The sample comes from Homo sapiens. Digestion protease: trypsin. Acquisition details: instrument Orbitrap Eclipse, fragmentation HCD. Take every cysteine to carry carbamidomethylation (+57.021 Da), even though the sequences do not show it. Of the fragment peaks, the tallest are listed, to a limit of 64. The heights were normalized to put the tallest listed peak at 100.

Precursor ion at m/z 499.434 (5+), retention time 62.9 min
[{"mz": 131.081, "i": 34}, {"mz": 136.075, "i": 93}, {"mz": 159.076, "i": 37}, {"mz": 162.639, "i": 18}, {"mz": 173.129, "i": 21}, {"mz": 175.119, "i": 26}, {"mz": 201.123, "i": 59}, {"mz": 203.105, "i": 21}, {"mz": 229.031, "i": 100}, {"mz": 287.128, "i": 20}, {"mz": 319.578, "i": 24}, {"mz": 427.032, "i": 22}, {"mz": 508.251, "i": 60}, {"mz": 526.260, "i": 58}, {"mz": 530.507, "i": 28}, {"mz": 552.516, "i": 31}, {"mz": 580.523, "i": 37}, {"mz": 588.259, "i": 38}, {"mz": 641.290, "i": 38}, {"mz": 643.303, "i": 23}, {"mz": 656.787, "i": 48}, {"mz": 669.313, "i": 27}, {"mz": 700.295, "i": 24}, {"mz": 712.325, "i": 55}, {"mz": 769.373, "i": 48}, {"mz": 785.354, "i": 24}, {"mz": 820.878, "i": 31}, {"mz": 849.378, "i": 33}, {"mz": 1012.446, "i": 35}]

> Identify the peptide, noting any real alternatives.
GTESLDHLAGLSHYYHADTSYR (confidence 99%)

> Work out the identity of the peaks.
a2 131.081
immonium Y 136.075
b2 159.076
internal SL-CO 173.129
y1 175.119
internal SL 201.123
y4-H2O 508.251
y4 526.260
y9(2+) 588.259
y5 641.290
y10(2+) 656.787
y17(3+) 669.313
y11(2+) 700.295
y6 712.325
y13(2+) 785.354
y14(2+) 820.878
y7 849.378
y8 1012.446

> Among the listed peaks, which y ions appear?
y1, y4, y5, y6, y7, y8, y9, y10, y11, y13, y14 and y17.

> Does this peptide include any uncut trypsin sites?
The peptide contains none.

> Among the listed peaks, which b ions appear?
b2.